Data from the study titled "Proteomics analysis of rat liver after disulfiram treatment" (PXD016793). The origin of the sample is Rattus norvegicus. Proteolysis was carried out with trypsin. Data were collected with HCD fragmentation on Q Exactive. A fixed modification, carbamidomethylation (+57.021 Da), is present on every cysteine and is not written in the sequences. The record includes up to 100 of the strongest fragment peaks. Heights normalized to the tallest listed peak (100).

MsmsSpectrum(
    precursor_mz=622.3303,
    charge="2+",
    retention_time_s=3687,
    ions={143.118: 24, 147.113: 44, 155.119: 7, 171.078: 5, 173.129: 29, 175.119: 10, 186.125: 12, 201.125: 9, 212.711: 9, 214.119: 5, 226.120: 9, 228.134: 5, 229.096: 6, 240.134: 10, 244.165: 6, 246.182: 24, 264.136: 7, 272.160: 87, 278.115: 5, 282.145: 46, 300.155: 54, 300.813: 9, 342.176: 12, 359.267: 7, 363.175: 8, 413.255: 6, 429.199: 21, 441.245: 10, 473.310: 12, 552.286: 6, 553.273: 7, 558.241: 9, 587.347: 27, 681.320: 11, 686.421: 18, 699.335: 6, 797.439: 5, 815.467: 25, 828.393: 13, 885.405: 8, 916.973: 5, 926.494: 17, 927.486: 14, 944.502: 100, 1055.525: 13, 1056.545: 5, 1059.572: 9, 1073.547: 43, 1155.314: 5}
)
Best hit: K[+42.0106]EEEVNNLVK
Chance of being right: 80%
Also possible: [+42.0106]-KEEEVNNLVK (prob. 10%)
Protein match: Peroxisomal trans-2-enoyl-CoA reductase (Pecr, Q9WVK3)
Peak assignments (first sequence): 143.118 a1, 147.113 y1, 186.125 int(VN-CO), 214.119 int(VN), 228.134 int(NL), 229.096 int(NN), 246.182 y2, 272.160 a2, 282.145 b2-H2O, 300.155 b2, 342.176 int(NNL), 359.267 y3, 429.199 b3, 441.245 int(VNNL), 473.310 y4, 558.241 b4, 587.347 y5, 686.421 y6, 797.439 y7-H2O, 815.467 y7, 885.405 b7, 926.494 y8-H2O, 927.486 y8-NH3, 944.502 y8, 1055.525 y9-H2O, 1073.547 y9